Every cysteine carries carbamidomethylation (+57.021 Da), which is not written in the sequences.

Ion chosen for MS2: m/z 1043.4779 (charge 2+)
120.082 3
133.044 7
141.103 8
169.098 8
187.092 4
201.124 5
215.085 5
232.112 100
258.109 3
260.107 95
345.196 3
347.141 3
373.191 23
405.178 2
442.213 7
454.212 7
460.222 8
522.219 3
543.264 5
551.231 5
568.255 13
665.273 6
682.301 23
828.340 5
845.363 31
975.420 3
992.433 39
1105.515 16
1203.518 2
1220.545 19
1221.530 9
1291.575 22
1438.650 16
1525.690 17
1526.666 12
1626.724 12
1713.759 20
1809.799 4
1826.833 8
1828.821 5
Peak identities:
454.212,y3
568.255,y4
682.301,y5
845.363,y6
992.433,y7
1105.515,y8
1220.545,y9
1291.575,y10
1438.650,y11
1525.690,y12
1626.724,y13
1713.759,y14
1826.833,y15
260.107,b2
373.191,b3
460.222,b4
551.231,y4-17
665.273,y5-17
828.340,y6-17
1203.518,y9-17
1809.799,y15-17
442.213,b4-18
543.264,b5-18
133.044,a1
232.112,a2
345.196,a3
201.124,int IS
120.082,immonium F
Suggested sequence: CVISTSFADIFYNNCFK
Est. probability: 99%
Chemical formula: C94H136N22O28S2 | Matched intensity: 89% | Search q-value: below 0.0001 | Measured neutral mass: 2084.941 Da

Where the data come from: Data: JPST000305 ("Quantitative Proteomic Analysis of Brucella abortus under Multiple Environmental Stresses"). The sample was taken from Brucella abortus. Sample conditions: strain: 104-M; material: cells. The protease used was trypsin. For these measurements the instrument was Q Exactive.